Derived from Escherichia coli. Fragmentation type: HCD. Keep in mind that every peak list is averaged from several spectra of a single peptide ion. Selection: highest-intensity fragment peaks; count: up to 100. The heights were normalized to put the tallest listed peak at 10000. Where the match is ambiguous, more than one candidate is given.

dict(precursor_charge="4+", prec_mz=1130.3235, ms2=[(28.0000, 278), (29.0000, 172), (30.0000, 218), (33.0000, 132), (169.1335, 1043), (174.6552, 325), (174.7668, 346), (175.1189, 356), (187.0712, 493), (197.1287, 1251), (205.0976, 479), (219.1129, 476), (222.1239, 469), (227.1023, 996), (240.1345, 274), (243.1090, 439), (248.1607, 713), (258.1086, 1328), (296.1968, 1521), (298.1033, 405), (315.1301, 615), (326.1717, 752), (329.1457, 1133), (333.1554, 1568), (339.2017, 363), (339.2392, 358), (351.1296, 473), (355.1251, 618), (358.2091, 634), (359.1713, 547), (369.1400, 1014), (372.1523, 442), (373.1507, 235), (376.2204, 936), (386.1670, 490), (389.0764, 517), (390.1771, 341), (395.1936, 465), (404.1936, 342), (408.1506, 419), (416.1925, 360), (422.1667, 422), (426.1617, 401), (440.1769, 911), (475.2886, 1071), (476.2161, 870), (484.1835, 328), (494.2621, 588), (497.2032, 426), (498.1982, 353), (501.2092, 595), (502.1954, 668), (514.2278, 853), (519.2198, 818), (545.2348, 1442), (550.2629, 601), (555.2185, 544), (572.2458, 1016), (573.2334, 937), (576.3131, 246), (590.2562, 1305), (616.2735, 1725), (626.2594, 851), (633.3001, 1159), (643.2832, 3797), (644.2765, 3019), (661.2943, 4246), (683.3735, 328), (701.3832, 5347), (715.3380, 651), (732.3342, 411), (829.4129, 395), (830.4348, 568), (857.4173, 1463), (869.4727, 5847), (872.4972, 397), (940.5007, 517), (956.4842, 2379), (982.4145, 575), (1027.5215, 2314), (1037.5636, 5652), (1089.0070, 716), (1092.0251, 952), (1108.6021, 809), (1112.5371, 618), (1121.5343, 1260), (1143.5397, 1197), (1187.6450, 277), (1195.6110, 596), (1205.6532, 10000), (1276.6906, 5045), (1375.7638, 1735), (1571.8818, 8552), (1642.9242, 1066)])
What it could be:
1) DAHTIGTRPDN(+0.98)GM(+15.99)LSLGVSYRFGQGEVAPVVAPAPAPAPEVQTK	90%
Calculated monoisotopic mass: 4517.2649 Da
Intensity explained: 54%
Bond coverage: 13 of 43
Labelled peaks:
- 169.13: internal PV-CO
- 187.07: b2+
- 197.13: internal PV
- 205.10: internal FG
- 227.10: internal PE
- 240.13: internal APA
- 243.11: internal GQG
- 248.16: y2+
- 296.20: internal PVV
- 315.13: internal QGE
- 326.17: internal PEV
- 333.16: internal FGQ
- 339.20: internal VAPA
- 358.21: y3-H2O+
- 372.15: internal GQGE
- 373.15: internal GQGE isotope
- 376.22: y3+
- 390.18: internal FGQG
- 395.19: internal PAPE
- 475.29: y4+
- 494.26: internal PAPEV
- 683.37: y6-H2O+
- 701.38: y6+
- 869.47: y8+
- 1037.56: y10+
- 1108.60: y11+
- 1121.53: b21-NH3++
- 1187.65: y12-H2O+
- 1205.65: y12+
- 1276.69: y13+
- 1375.76: y14+
- 1571.88: y16+
- 1642.92: y17+